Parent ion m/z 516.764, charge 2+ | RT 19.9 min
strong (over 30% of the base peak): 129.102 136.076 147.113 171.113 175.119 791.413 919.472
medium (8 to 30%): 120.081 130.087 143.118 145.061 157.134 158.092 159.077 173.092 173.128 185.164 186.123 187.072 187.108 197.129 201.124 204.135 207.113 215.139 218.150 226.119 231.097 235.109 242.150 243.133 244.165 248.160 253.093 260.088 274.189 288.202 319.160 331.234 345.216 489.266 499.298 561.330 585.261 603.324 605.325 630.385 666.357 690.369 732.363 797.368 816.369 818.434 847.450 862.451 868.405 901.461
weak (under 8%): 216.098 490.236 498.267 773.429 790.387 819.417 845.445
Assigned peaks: 147.113 (y1 +K), 244.165 (y2 +P), 345.216 (y3 +T), 630.385 (y6 +TIA), 773.429 (y7 +E(me)), 145.061 (b2 +SG), 260.088 (b3 +D), 129.102 (y1-18), 130.087 (y1-17), 868.405 (b9-18)
First choice: SGDE(me)TIATPK, 0.40
Measured neutral mass: 1031.513 Da

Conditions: The peptides come from proteins digested with trypsin. Spectra were acquired by HCD fragmentation; the instrument was Q Exactive HF.